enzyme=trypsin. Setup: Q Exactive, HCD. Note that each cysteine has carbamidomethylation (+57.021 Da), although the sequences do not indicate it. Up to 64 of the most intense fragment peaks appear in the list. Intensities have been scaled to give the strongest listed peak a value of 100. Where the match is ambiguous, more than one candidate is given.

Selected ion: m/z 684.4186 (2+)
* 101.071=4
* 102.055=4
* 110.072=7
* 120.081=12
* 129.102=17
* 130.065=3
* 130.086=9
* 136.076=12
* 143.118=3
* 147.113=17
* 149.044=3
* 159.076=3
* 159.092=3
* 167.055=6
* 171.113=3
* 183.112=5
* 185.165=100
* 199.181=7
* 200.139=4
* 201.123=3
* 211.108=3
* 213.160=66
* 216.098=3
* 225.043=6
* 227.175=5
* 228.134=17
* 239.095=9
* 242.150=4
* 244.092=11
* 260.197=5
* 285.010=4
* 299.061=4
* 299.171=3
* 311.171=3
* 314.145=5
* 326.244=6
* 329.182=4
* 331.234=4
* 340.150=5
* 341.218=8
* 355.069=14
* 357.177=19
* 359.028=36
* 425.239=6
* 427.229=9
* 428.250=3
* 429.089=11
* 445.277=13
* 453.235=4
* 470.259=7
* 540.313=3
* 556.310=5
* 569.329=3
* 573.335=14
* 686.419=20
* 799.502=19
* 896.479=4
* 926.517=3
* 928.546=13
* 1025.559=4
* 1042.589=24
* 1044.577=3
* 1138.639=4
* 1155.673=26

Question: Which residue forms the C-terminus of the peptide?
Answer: It is lysine (K).

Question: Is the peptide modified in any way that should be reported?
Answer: None to report.

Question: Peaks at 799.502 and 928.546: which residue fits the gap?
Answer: The gap comes to 129.044. The residue that fits is glutamate (E), residue mass 129.043.

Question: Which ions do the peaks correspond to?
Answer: 147.113 (y1+ +K), 260.197 (y2+ +I), 331.234 (y3+ +A), 445.277 (y4+ +N), 573.335 (y5+ +Q), 686.419 (y6+ +L), 799.502 (y7+ +L), 928.546 (y8+ +E), 1042.589 (y9+ +N), 1155.673 (y10+ +L), 213.160 (b2+ +VI), 326.244 (b3+ +L), 569.329 (b5+ +NE), 129.102 (y1-H2O+), 130.086 (y1-NH3+), 428.250 (y4-NH3+), 556.310 (y5-NH3+), 1025.559 (y9-NH3+), 1138.639 (y10-NH3+), 185.165 (a2+), 199.181 (int. IL-CO), 200.139 (int. LN-CO), 216.098 (int. NE-CO), 227.175 (int. IL), 228.134 (int. LN), 242.150 (int. LQ), 244.092 (int. NE), 299.171 (int. NAI), 314.145 (int. QNA), 341.218 (int. ILN), 357.177 (int. LNE), 427.229 (int. LQNA), 470.259 (int. ILNE), 101.071 (immonium Q), 102.055 (immonium E)

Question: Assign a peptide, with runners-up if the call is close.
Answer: VILNELLQNAIK (0.99)

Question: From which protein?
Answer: ATP-binding region ATPase domain protein (Cthe_2901, A3DJH0, Acetivibrio thermocellus), residues 45 to 56.